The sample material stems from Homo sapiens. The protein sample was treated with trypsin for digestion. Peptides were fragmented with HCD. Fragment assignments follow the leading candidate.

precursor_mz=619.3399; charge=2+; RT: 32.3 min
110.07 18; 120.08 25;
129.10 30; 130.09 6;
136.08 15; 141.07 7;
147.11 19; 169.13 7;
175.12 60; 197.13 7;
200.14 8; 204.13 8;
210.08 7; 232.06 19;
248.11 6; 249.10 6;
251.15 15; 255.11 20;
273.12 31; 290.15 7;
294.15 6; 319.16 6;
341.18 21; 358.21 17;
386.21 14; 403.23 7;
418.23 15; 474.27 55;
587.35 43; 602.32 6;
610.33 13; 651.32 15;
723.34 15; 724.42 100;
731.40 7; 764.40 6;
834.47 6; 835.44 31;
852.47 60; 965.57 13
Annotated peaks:
  110.07 immonium H
  141.07 b2-H2O
  175.12 y1
  251.15 int HI
  255.11 b3-H2O
  273.12 b3
  290.15 y2
  358.21 a4
  386.21 b4
  403.23 y3
  418.23 b8++
  474.27 y4
  587.35 y5
  610.33 prec-H2O++
  651.32 b6
  724.42 y6
  834.47 y7-H2O
  835.44 b8
  852.47 y7
Sequences that fit:
* GTNIQHIALDR: secure
Modified residues: none
Explained intensity: 69%
Source protein: FRAS1-related extracellular matrix protein 2 (FREM2, Q5SZK8)
Location: 3072-3082
Precursor neutral mass: 1236.665 Da
Order taken from the database: G1-N3